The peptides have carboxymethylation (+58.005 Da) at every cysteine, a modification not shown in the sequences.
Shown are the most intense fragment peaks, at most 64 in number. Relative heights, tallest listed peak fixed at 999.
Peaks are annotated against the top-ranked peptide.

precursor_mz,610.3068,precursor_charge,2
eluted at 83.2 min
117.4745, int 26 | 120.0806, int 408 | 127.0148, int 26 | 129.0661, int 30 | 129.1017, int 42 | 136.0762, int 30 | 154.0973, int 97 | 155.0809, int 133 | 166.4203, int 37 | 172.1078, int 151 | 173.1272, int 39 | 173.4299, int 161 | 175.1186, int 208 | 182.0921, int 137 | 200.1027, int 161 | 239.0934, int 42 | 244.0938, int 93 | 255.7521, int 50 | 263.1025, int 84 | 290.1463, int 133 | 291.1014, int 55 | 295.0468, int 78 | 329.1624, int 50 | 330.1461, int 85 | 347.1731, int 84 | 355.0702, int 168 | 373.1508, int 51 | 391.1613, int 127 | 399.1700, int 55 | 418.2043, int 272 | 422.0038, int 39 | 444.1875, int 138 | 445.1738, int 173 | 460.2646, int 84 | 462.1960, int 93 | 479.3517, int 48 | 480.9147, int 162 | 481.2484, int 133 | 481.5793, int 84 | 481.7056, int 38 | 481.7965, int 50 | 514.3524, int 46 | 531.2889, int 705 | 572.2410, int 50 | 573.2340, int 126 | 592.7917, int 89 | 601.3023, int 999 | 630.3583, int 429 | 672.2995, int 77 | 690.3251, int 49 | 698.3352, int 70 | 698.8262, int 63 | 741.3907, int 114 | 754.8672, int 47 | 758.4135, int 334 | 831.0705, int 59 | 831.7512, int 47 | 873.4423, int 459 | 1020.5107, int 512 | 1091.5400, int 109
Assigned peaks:
175.1186: y1
290.1463: y2
418.2043: y3
531.2889: y4
630.3583: y5
758.4135: y6
873.4423: y7
1020.5107: y8
1091.5400: y9
200.1027: b2
347.1731: b3
462.1960: b4
741.3907: y6-NH3
182.0921: b2-H2O
329.1624: b3-H2O
330.1461: b3-NH3
444.1875: b4-H2O
445.1738: b4-NH3
572.2410: b5-H2O
573.2340: b5-NH3
672.2995: b6-NH3
172.1078: a2
601.3023: precursor-H2O^2
244.0938: internal DQ
263.1025: internal FD
391.1613: internal FDQ
120.0806: imm. F
Candidates, best first:
  QAFDQVLQDR (99%)
Mods: none
Molecular formula: C52H82N16O18
Mass error: -0.2 ppm
Protein: Integrin alpha-2 (Itga2, Q62469)
Location: 419-428
Protein's organism: Mus musculus
Measured neutral mass: 1218.599 Da
Residues whose order the peaks leave open: none

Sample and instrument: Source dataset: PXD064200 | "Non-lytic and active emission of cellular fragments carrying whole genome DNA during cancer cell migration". The sample was obtained from Mus musculus. EV proteins from 200 ml conditioned medium; 20 µg in-gel stacking, DTT reduction, alkylation, trypsin; C18 nanoLC 3 h gradient; Orbitrap Fusion DDA, MS1 120k, HCD 15k, top speed. For digestion, trypsin was used. Instrument | Orbitrap Fusion.